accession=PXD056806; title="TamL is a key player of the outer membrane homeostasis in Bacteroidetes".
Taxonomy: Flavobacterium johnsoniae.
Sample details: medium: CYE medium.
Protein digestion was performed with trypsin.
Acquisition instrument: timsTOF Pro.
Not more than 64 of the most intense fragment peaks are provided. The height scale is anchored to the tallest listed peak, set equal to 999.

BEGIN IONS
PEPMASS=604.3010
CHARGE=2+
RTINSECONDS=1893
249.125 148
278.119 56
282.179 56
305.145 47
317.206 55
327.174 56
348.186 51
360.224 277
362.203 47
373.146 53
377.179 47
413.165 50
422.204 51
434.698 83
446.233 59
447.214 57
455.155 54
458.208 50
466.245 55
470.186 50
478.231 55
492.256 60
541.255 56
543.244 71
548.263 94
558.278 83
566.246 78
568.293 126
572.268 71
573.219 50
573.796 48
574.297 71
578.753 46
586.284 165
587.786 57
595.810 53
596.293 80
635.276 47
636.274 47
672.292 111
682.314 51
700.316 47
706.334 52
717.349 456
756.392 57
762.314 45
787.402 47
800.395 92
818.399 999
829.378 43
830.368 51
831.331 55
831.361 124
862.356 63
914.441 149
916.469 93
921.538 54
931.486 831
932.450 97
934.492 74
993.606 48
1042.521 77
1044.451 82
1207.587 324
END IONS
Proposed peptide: FELTNQDNVK
Chance of being right: 0.90
Mods: none; Theoretical neutral mass: 1206.5881 Da; Intensity explained: 51%; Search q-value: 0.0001; Residues the ladder does not order: F1-E2, N5-D7, N8-K10
Annotation:
249.125: a2
360.224: y3
362.203: a3
466.245: y8^2
586.284: y5-NH3
717.349: y6
800.395: y7-H2O
818.399: y7
830.368: b7-H2O
931.486: y8
1042.521: y9-H2O
1207.587: precursor